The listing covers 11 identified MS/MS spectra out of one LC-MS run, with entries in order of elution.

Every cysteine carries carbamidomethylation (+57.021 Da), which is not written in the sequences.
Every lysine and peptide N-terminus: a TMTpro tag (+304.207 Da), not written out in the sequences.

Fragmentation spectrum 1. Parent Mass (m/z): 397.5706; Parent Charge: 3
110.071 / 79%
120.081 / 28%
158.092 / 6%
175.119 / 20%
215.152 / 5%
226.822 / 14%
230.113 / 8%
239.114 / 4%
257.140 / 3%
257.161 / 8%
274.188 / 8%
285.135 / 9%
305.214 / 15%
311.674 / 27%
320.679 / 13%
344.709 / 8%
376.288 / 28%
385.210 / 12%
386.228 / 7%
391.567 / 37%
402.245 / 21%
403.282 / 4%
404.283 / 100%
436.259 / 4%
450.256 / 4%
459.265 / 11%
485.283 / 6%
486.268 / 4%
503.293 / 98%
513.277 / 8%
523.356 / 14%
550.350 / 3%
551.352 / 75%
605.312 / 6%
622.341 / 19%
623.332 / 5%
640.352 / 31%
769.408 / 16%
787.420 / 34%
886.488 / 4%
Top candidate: VFHTQVR - secure
PTMs: only the fixed ones
Precursor mass error: +0.6 ppm
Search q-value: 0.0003
Order not shown by the fragments: none
Marked peaks: 175.119 (y1); 274.188 (y2); 402.245 (y3); 503.293 (y4); 640.352 (y5); 320.679 (y5 2+); 787.420 (y6); 404.283 (b1); 551.352 (b2); 344.709 (b3 2+); 459.265 (b5 2+); 158.092 (y1-NH3); 257.161 (y2-NH3); 485.283 (y4-H2O); 486.268 (y4-NH3); 622.341 (y5-H2O); 623.332 (y5-NH3); 311.674 (y5-H2O 2+); 769.408 (y6-H2O); 385.210 (y6-H2O 2+); 386.228 (b4-H2O 2+); 450.256 (b5-H2O 2+); 376.288 (a1); 523.356 (a2); 391.567 (prec-H2O 3+); 230.113 (int(TQ)); 239.114 (int(HT)); 257.140 (int(FH-CO)); 285.135 (int(FH)); 110.071 (imm(H)); 120.081 (imm(F)); 305.214 (intact tag)

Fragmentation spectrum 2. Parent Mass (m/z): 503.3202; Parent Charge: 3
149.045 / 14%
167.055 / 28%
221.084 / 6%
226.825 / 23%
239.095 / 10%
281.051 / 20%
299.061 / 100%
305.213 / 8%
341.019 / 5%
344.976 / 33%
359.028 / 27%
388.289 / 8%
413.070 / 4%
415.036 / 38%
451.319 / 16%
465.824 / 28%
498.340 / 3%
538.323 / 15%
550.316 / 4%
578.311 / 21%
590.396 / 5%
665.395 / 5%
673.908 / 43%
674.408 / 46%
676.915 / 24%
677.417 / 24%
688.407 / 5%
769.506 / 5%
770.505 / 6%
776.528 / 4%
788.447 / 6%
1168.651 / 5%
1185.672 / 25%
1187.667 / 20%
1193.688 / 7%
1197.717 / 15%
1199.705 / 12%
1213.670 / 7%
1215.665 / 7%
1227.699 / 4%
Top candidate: SGEPLIRK - probable
PTMs: only the fixed ones
Precursor mass error: +0.6 ppm
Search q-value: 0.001
Order not shown by the fragments: S1-E3, P4-L5, I6-R7
Marked peaks: 451.319 (y1); 465.824 (y5 2+); 578.311 (b3); 788.447 (b5); 590.396 (y2-NH3); 550.316 (a3); 305.213 (intact tag)

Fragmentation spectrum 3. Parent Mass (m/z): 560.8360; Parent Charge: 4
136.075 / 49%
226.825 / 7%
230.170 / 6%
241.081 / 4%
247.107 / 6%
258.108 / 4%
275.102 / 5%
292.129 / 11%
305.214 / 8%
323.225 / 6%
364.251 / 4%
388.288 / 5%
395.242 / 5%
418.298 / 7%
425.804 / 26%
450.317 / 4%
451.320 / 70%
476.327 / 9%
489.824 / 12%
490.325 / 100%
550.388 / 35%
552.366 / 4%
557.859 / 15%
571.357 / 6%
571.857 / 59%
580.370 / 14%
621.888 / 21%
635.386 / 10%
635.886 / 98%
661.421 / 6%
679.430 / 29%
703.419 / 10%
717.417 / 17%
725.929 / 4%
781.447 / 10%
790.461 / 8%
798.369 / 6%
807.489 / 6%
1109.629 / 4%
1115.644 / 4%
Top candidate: LKEYQYQEVK - probable
PTMs: only the fixed ones
Precursor mass error: +5.1 ppm
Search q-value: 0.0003
Order not shown by the fragments: none
Marked peaks: 451.320 (y1); 550.388 (y2); 679.430 (y3); 807.489 (y4); 418.298 (b1); 425.804 (b2 2+); 490.325 (b3 2+); 571.857 (b4 2+); 635.886 (b5 2+); 717.417 (b6 2+); 781.447 (b7 2+); 661.421 (y3-H2O); 790.461 (y4-NH3); 395.242 (y4-H2O 2+); 258.108 (int(QE)); 292.129 (int(YQ)); 136.075 (imm(Y)); 305.214 (intact tag)

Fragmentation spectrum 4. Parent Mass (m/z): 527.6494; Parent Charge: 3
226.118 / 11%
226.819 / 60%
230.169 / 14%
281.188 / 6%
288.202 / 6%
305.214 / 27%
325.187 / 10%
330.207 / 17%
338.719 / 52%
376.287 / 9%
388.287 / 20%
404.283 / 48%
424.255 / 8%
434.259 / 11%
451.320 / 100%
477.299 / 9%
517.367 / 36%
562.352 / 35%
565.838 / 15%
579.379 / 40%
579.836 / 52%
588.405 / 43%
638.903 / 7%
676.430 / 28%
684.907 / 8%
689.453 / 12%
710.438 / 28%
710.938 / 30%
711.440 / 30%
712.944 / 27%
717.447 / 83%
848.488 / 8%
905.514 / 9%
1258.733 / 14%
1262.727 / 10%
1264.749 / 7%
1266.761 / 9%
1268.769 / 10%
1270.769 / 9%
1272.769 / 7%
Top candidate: VLAEMGPQK - secure
PTMs: only the fixed ones
Precursor mass error: +0.7 ppm
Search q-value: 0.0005
Order not shown by the fragments: none
Marked peaks: 451.320 (y1); 579.379 (y2); 676.430 (y3); 338.719 (y3 2+); 404.283 (b1); 517.367 (b2); 588.405 (b3); 717.447 (b4); 848.488 (b5); 905.514 (b6); 562.352 (y2-NH3); 330.207 (y3-NH3 2+); 376.287 (a1); 689.453 (a4); 226.118 (int(PQ)); 305.214 (intact tag)

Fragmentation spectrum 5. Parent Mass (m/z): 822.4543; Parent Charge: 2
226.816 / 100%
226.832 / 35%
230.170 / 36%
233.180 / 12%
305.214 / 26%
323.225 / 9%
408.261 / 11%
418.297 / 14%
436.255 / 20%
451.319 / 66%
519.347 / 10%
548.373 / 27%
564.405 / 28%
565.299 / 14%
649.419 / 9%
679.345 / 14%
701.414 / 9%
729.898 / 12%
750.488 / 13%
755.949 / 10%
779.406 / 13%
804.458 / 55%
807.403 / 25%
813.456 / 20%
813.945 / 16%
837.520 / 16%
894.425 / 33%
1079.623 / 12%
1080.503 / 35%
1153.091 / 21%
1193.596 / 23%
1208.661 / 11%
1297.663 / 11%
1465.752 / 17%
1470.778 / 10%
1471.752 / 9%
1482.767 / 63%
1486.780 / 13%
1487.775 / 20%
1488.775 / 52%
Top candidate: MENQSWLK - secure
PTMs: only the fixed ones
Precursor mass error: -3.5 ppm
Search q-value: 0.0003
Order not shown by the fragments: none
Marked peaks: 451.319 (y1); 564.405 (y2); 750.488 (y3); 837.520 (y4); 1079.623 (y6); 1208.661 (y7); 436.255 (b1); 565.299 (b2); 679.345 (b3); 807.403 (b4); 894.425 (b5); 1080.503 (b6); 1193.596 (b7); 408.261 (a1); 779.406 (a4); 813.456 (prec-H2O 2+); 813.945 (prec-NH3 2+); 305.214 (intact tag)

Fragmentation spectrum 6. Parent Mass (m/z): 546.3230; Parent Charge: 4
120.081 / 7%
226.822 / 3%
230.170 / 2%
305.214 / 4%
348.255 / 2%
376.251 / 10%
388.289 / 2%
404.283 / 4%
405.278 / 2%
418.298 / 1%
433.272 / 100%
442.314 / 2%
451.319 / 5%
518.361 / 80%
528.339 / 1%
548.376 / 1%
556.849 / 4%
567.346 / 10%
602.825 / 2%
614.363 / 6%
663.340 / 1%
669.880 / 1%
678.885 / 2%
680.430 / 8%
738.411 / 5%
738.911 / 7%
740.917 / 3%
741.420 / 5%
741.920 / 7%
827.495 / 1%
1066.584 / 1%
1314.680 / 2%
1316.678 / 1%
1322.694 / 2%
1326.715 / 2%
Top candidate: VYIFENGGDKK - probable
PTMs: only the fixed ones
Precursor mass error: +0.6 ppm
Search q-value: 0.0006
Order not shown by the fragments: E5-N6, G8-D9
Marked peaks: 451.319 (y1); 442.314 (y2 2+); 528.339 (y4 2+); 556.849 (y5 2+); 404.283 (b1); 567.346 (b2); 680.430 (b3); 827.495 (b4); 669.880 (y7-NH3 2+); 120.081 (imm(F)); 305.214 (intact tag)

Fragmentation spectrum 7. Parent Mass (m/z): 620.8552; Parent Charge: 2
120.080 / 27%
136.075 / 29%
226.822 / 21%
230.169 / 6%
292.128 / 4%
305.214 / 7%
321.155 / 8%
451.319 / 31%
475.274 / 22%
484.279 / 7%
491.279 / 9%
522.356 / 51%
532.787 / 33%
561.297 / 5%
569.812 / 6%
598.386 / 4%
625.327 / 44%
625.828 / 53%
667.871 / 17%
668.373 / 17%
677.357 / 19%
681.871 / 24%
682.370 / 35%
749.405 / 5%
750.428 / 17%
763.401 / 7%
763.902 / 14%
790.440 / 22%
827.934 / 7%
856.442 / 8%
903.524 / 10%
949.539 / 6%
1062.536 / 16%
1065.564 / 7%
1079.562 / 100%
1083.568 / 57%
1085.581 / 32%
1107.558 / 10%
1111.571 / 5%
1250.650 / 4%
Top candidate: GEWLLYR - probable
PTMs: only the fixed ones
Precursor mass error: +1.8 ppm
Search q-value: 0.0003
Order not shown by the fragments: G1-E2, Y6-R7
Marked peaks: 750.428 (y5); 491.279 (b2); 677.357 (b3); 790.440 (b4); 903.524 (b5); 321.155 (y2-NH3); 136.075 (imm(Y)); 305.214 (intact tag)

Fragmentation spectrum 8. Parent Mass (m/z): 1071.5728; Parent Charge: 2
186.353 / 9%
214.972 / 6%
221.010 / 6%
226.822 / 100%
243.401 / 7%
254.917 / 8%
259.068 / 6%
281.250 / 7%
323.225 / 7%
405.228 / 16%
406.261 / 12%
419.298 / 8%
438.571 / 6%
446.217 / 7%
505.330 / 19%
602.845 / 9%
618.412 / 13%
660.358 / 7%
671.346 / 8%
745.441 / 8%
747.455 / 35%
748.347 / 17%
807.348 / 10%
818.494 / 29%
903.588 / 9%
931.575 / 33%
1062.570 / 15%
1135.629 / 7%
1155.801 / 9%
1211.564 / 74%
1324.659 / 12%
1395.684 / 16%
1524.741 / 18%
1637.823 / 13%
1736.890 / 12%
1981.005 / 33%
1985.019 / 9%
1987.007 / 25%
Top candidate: TVLEALPAASHPMDVMR - secure
PTMs: only the fixed ones
Precursor mass error: +0.6 ppm
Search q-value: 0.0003
Order not shown by the fragments: P7-H11, P12-D14, V15-R17
Marked peaks: 405.228 (y3); 748.347 (y6); 1211.564 (y11); 1324.659 (y12); 1395.684 (y13); 1524.741 (y14); 1637.823 (y15); 1736.890 (y16); 406.261 (b1); 505.330 (b2); 618.412 (b3); 747.455 (b4); 818.494 (b5); 931.575 (b6); 903.588 (a6); 1062.570 (prec-H2O 2+)

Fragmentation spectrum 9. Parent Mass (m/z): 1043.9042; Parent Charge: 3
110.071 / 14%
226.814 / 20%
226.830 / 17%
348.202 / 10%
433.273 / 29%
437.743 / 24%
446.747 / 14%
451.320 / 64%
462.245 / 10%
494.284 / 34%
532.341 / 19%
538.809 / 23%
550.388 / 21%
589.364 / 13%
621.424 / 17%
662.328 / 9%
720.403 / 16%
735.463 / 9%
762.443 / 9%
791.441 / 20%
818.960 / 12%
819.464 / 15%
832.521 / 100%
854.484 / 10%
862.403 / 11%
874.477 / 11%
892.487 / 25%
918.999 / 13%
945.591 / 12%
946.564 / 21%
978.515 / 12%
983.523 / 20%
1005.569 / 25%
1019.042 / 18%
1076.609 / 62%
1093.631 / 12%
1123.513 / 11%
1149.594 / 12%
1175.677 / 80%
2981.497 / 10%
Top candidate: QVGMATLAVPIHNAEEAFNPNAVK - secure
PTMs: only the fixed ones
Precursor mass error: -1.0 ppm
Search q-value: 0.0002
Order not shown by the fragments: P10-N13
Marked peaks: 451.320 (y1); 550.388 (y2); 621.424 (y3); 735.463 (y4); 832.521 (y5); 946.564 (y6); 1093.631 (y7); 433.273 (b1); 532.341 (b2); 589.364 (b3); 720.403 (b4); 791.441 (b5); 892.487 (b6); 1005.569 (b7); 1076.609 (b8); 1175.677 (b9); 818.960 (b13 2+); 854.484 (b14 2+); 918.999 (b15 2+); 983.523 (b16 2+); 1019.042 (b17 2+); 1149.594 (b19 2+); 538.809 (y7-NH3 2+); 874.477 (b6-H2O); 348.202 (int(PIH)); 462.245 (int(PIHN)); 662.328 (int(PIHNAE)); 110.071 (imm(H)); 819.464 (b13 2+ isotope)

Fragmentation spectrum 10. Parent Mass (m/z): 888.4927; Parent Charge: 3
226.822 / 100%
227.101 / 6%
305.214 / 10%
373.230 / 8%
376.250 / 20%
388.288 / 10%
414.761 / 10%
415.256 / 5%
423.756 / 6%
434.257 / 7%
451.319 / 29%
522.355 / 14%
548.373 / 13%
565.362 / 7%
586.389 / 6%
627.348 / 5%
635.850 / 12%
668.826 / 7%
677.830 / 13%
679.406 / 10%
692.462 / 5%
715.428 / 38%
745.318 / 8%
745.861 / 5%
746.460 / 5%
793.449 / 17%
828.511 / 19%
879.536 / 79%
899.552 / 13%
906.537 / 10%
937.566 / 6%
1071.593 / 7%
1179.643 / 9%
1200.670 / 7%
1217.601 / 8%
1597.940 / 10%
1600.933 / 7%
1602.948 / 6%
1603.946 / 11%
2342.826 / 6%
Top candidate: APLEIADGQATISWLNNNK - secure
PTMs: only the fixed ones
Precursor mass error: -0.5 ppm
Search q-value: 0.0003
Order not shown by the fragments: P2-L3, D7-G8, Q9-I12, S13-W14
Marked peaks: 451.319 (y1); 565.362 (y2); 679.406 (y3); 793.449 (y4); 906.537 (y5); 1179.643 (y7); 376.250 (b1); 586.389 (b3); 715.428 (b4); 828.511 (b5); 899.552 (b6); 1071.593 (b8); 305.214 (intact tag)

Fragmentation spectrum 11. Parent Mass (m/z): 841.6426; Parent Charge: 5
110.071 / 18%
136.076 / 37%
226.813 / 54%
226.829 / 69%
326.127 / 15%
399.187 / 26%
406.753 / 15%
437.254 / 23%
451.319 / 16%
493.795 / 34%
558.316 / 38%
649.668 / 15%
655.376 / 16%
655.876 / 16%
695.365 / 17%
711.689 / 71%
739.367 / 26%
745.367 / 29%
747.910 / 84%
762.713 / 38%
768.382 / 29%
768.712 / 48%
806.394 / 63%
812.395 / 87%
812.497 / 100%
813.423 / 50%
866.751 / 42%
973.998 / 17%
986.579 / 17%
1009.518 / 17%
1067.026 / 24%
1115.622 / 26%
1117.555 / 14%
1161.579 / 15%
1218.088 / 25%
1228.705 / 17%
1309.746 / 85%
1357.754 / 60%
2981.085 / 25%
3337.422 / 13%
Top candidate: FAGDLFHTRPLEEEADTSNYALIPTAEVPLTNLVR - probable
PTMs: only the fixed ones
Precursor mass error: -1.1 ppm
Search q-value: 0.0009
Order not shown by the fragments: F1-D4, L5-E14, S18-N19, A21-I23, P24-V28, P29-R35
Marked peaks: 812.497 (y7); 406.753 (y7 2+); 1309.746 (y12); 655.376 (y12 2+); 695.365 (b4); 973.998 (b14 2+); 649.668 (b14 3+); 1009.518 (b15 2+); 1067.026 (b16 2+); 711.689 (b16 3+); 1117.555 (b17 2+); 745.367 (b17 3+); 1218.088 (b19 2+); 812.395 (b19 3+); 866.751 (b20 3+); 399.187 (int(PTAE)); 110.071 (imm(H)); 136.076 (imm(Y)); 655.876 (y12 2+ isotope)

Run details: Cleaved with trypsin. Instrument | Orbitrap Fusion Lumos.